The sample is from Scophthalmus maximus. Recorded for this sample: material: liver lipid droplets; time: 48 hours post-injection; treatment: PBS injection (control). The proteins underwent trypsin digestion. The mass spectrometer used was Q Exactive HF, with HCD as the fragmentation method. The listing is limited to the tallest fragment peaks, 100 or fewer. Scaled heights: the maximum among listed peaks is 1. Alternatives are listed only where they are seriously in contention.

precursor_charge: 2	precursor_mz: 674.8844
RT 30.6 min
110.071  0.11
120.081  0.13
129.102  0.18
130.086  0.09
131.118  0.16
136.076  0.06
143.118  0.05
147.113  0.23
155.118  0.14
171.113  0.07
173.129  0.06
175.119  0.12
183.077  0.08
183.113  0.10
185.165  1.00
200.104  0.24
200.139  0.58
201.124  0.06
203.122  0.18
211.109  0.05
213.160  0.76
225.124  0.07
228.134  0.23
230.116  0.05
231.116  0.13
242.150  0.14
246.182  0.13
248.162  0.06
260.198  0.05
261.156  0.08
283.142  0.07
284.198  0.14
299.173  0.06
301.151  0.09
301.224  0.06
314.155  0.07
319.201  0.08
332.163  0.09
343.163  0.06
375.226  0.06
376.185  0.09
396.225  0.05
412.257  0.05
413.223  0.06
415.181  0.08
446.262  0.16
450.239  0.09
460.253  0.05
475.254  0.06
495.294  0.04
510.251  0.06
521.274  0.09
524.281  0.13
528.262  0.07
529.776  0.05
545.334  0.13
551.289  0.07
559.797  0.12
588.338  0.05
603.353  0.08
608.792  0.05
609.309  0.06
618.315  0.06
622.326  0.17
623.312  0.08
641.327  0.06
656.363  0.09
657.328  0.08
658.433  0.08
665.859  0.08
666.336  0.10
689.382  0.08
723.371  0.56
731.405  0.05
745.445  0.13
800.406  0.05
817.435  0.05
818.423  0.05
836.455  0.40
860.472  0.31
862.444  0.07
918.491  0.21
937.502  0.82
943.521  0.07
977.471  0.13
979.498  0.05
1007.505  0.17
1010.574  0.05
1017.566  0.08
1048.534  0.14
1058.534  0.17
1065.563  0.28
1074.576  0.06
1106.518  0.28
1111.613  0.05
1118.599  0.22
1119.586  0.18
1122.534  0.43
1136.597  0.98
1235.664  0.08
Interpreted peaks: 147.113 = y1 +K, 248.162 = y2 +T, 319.201 = y3 +A, 450.239 = y4 +M, 521.274 = y5 +A, 622.326 = y6 +T, 723.371 = y7 +T, 836.455 = y8 +I, 937.502 = y9 +T, 1065.563 = y10 +Q, 1136.597 = y11 +A, 1235.664 = y12 +V, 213.160 = b2 +IV, 284.198 = b3 +A, 412.257 = b4 +Q, 129.102 = y1-H2O, 130.086 = y1-NH3, 460.253 = y9-H2O++, 1048.534 = y10-NH3, 524.281 = y10-H2O++, 1118.599 = y11-H2O, 559.797 = y11-H2O++, 495.294 = b5-H2O, 185.165 = a2, 143.118 = internal VA-CO, 171.113 = internal VA, 200.104 = internal AQ, 230.116 = internal QT, 283.142 = internal AQT-H2O, 299.173 = internal VAQ, 301.151 = internal AQT
Likeliest peptide: IVAQTITTAMATK 90%
Chemical formula: C58H105N15O19S; Precursor mass error: +8.2 ppm; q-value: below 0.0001; Species: Scophthalmus maximus
Probably co-isolated: NLDM(+15.99)DSIVAEVK, charge 2, m/z 675.33; its peaks: 228.134 = b2, 246.182 = y2, 343.163 = b3, 375.226 = y3, 446.262 = y4, 545.334 = y5, 745.445 = y7, 860.472 = y8, 1007.505 = y9, 1122.534 = y10